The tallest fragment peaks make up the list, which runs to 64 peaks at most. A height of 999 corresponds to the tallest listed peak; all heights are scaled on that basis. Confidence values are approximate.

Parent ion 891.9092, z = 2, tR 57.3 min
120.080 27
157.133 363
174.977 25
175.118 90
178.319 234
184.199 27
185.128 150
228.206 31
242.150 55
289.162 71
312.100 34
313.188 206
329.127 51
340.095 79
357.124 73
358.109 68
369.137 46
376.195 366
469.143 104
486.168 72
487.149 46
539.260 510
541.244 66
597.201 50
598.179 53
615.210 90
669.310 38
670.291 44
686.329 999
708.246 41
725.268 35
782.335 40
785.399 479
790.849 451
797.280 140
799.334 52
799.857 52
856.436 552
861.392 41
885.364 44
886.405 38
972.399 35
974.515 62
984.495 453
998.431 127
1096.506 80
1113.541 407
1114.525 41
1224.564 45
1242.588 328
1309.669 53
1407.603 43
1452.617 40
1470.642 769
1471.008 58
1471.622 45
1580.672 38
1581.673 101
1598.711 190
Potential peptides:
1. AIQC[+125.0477]EEQAVFYSNR 0.99
Modifications: N-ethylmaleimide on C4; Chemical formula: C77H115N21O26S; Bonds covered: 12 of 13
Peak annotations:
120.080 27 imm(F)
157.133 363 a2+
174.977 25 none
175.118 90 y1+
178.319 234 none
184.199 27 none
185.128 150 b2+
228.206 31 none
242.150 55 internal IQ
289.162 71 y2+
312.100 34 none
313.188 206 b3+
329.127 51 internal QC[+125.0477]-CO
340.095 79 internal C[+125.0477]E-H2O
357.124 73 internal QC[+125.0477]
358.109 68 internal C[+125.0477]E
369.137 46 none
376.195 366 y3+
469.143 104 internal C[+125.0477]EE-H2O
486.168 72 internal QC[+125.0477]E
487.149 46 internal C[+125.0477]EE
539.260 510 y4+
541.244 66 b4+
597.201 50 none
598.179 53 none
615.210 90 internal QC[+125.0477]EE
669.310 38 y5-NH3+
670.291 44 b5+
686.329 999 y5+
708.246 41 none
725.268 35 none
782.335 40 none
785.399 479 y6+
790.849 451 y12-H2O++
797.280 140 none
799.334 52 b6+
799.857 52 y12++
856.436 552 y7+
861.392 41 none
885.364 44 none
886.405 38 none
972.399 35 none
974.515 62 none
984.495 453 y8+
998.431 127 b8+
1096.506 80 y9-NH3+
1113.541 407 y9+
1114.525 41 none
1224.564 45 y10-H2O+
1242.588 328 y10+
1309.669 53 none
1407.603 43 none
1452.617 40 y11-H2O+
1470.642 769 y11+
1471.008 58 none
1471.622 45 none
1580.672 38 y12-H2O+
1581.673 101 y12-NH3+
1598.711 190 y12+

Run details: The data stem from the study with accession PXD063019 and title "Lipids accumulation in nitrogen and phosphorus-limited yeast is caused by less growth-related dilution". The study covers Yarrowia lipolytica and Rhodotorula toruloides. Experimental condition: strain: IFO0880; material: cells; method: label-free data-dependent acquisition, Orbitrap Fusion Lumos. Peptides were produced with trypsin as the protease. Spectra were acquired by HCD fragmentation.